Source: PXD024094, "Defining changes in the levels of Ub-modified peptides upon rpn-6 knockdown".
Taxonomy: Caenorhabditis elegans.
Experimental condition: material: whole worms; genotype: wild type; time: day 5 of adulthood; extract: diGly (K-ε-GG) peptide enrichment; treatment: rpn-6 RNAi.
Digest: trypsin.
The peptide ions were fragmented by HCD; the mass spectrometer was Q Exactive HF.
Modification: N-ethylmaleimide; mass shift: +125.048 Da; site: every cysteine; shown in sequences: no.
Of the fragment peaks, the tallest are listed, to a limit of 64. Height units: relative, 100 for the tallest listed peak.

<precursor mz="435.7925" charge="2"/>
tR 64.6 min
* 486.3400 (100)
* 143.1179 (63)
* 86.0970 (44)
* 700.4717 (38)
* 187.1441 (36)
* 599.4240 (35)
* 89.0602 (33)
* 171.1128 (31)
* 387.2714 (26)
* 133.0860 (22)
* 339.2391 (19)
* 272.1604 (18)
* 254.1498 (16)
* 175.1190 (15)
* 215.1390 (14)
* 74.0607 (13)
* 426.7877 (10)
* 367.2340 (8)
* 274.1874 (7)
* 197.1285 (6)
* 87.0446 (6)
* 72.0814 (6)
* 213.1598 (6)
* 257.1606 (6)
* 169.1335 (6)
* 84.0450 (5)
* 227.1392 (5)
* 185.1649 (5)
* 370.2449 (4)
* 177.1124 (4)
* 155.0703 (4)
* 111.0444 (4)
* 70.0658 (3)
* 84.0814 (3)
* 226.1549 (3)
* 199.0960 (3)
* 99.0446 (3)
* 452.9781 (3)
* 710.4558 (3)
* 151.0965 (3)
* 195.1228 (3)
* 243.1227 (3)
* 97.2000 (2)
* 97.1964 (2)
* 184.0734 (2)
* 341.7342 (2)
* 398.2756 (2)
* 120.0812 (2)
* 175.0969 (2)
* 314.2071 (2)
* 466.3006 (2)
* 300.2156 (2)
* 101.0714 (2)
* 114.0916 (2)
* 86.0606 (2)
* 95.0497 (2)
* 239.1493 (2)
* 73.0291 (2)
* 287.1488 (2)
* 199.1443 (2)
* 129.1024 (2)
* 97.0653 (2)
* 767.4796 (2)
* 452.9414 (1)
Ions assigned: [(486.3400, "y4"), (143.1179, "a2"), (86.0970, "imm. L/I"), (700.4717, "y6"), (187.1441, "internal LT-CO"), (599.4240, "y5"), (171.1128, "b2"), (387.2714, "y3"), (272.1604, "b3"), (254.1498, "b3-H2O"), (175.1190, "y1"), (215.1390, "internal LT"), (74.0607, "imm. T"), (426.7877, "p-H2O²⁺"), (367.2340, "b4-H2O"), (274.1874, "y2"), (197.1285, "internal LT-H2O"), (72.0814, "imm. V"), (213.1598, "internal IV"), (257.1606, "y2-NH3"), (185.1649, "internal IV-CO"), (370.2449, "y3-NH3"), (341.7342, "y6-H2O²⁺"), (398.2756, "y7-H2O²⁺"), (314.2071, "internal TIV"), (466.3006, "b5-H2O"), (300.2156, "y5²⁺")]
Candidates:
1) GLTIVIVR	very high
Theoretical neutral mass: 869.5698 Da; Error: +0.7 ppm; Bonds covered: 6 of 7; Source protein: Probable phosphoserine aminotransferase (F26H9.5, P91856); Location: 205-212; Protein's organism: Caenorhabditis elegans; Precursor neutral mass: 869.570 Da; Termini: one end was not made by the enzyme; Stretches of unproven order: G1-L2